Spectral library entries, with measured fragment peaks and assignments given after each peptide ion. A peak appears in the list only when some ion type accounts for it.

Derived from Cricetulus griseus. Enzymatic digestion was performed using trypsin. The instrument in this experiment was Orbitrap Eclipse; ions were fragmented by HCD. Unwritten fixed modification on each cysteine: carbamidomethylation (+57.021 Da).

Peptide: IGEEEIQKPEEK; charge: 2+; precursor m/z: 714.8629
ion 1315.642: 28 y11
ion 1282.607: 11 b11
ion 1153.567: 11 b10
ion 1129.573: 33 y9
ion 1000.528: 42 y8
ion 927.476: 12 b8
ion 871.487: 44 y7
ion 799.377: 15 b7
ion 758.402: 47 y6
ion 741.378: 16 y6-NH3
ion 740.388: 10 y6-H2O
ion 706.353: 25 prec-NH3++
ion 705.856: 19 prec-H2O++
ion 671.326: 14 b6
ion 658.323: 100 y11++
ion 630.342: 45 y5
ion 629.811: 24 y10++
ion 620.806: 15 y10-H2O++
ion 565.288: 22 y9++
ion 558.238: 30 b5
ion 540.228: 12 b5-H2O
ion 502.250: 99 y4
ion 445.153: 17 internal GEEE
ion 429.198: 19 b4
ion 316.113: 16 internal GEE
ion 300.156: 28 b3
ion 276.156: 23 y2
ion 259.093: 16 internal EE
ion 258.143: 17 y2-H2O
ion 242.148: 10 internal IQ
ion 187.072: 18 internal GE
ion 171.112: 28 b2
How sure: 99%